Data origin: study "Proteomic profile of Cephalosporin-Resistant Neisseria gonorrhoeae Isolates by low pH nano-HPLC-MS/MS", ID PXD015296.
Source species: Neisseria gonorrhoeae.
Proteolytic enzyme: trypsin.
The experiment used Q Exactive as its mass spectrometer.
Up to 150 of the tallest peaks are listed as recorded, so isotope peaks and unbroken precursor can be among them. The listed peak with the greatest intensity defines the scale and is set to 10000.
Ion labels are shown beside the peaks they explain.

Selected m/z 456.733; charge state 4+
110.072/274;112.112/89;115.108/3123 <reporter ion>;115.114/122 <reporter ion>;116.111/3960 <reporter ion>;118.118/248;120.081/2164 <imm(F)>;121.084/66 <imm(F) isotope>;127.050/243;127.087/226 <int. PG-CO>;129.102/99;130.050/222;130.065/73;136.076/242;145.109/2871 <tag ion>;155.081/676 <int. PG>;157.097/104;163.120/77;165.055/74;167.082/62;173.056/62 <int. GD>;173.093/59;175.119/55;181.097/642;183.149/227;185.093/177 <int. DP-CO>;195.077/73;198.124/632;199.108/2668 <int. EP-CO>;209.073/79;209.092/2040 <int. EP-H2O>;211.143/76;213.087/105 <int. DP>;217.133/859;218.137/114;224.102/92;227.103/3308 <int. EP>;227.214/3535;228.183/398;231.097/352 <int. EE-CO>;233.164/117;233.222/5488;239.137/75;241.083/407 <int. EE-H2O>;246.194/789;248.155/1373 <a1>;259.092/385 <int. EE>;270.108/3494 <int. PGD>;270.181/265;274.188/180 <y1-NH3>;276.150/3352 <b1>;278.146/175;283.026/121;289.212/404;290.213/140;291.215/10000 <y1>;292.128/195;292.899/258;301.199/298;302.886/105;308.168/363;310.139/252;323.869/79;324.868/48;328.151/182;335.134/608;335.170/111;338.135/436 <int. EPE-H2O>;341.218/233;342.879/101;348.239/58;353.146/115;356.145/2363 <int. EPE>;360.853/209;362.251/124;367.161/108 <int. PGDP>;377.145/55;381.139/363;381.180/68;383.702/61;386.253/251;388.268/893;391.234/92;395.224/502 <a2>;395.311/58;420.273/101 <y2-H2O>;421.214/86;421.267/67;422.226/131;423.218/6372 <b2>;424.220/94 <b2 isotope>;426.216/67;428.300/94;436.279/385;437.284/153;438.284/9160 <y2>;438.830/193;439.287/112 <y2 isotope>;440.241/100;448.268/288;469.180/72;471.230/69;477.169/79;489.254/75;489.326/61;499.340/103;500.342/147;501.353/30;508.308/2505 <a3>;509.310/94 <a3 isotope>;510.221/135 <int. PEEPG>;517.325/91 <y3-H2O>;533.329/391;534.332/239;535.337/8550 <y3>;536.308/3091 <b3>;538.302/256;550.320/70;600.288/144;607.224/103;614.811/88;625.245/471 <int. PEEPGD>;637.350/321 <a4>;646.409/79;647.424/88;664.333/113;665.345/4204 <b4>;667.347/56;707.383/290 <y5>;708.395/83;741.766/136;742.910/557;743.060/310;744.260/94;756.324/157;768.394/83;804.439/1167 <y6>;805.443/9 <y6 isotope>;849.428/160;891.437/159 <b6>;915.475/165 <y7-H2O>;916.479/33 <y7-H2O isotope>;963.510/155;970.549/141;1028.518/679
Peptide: (itraq4)-MFIEPEEPGDPFK(itraq4) - 99%
PTMs: an iTRAQ 4-plex tag on the N-terminus and an iTRAQ 4-plex tag on K13
Molecular formula: C79[13C]6H126N16[15N]2O24S
Calculated mass: 1822.9055 Da
Intensity explained: 75%
Bonds covered: 10 of 12
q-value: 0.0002
Species: Neisseria gonorrhoeae